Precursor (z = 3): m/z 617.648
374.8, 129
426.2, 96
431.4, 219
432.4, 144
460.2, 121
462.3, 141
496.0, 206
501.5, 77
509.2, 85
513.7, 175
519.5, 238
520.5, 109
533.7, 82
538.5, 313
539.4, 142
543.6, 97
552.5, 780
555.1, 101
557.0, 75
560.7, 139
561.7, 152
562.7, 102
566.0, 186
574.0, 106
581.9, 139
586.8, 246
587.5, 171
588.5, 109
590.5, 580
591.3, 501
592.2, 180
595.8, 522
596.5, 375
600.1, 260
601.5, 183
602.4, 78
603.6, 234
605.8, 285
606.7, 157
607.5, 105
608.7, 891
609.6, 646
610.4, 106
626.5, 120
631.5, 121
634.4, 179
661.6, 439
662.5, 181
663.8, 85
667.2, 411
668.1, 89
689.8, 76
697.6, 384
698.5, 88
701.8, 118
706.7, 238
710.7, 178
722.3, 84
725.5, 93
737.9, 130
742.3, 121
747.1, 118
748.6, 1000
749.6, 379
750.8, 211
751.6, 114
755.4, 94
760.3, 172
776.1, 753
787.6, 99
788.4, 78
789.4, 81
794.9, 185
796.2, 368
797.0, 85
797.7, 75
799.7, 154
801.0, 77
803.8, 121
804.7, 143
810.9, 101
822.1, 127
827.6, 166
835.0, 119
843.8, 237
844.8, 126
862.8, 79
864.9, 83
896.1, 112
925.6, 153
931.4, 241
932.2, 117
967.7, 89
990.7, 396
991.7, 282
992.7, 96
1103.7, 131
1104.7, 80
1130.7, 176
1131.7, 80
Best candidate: DQFDHLAYISAASVSVK, 99%
Molecular formula: C83H127N21O27; Explained intensity: 34%; Cleavages seen: 9 of 16; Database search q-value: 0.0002; From protein: Dolichyl-diphosphooligosaccharide--protein glycosyltransferase subunit 1 (SELMODRAFT_186434, D8T8K0); Position in protein: 68-84; Protein's organism: Selaginella moellendorffii; Order not fixed by the main ion series: D1-Q2, F3-A7, S15-K17
Identified fragments:
y8 748.6
b9++ 552.5
y6 590.5
b10++ 595.8
y7 661.6
b12++ 667.2
b8 990.7
y8 isotope 749.6
b8 isotope 991.7
y5 519.5
y9++ 431.4
b8++ 496.0
y7 isotope 662.5
b13++ 710.7
b14++ 760.3
b7 827.6
y15++ 804.7
b9 1103.7
y8++ 374.8
b11++ 631.5
y5 isotope 520.5
b9 isotope 1104.7
y5-H2O 501.5

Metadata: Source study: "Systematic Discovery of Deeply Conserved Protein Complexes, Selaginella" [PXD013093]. Sample source (organism): Selaginella moellendorffii. Experimental condition: run type: fraction series; material: green tissue; extract: native protein extract, size exclusion chromatography; fraction: SEC fraction 12. Enzymatic digestion was performed using trypsin. Source instrument: Orbitrap Fusion Lumos. MS2 resolution: low (0.5 m/z tolerance).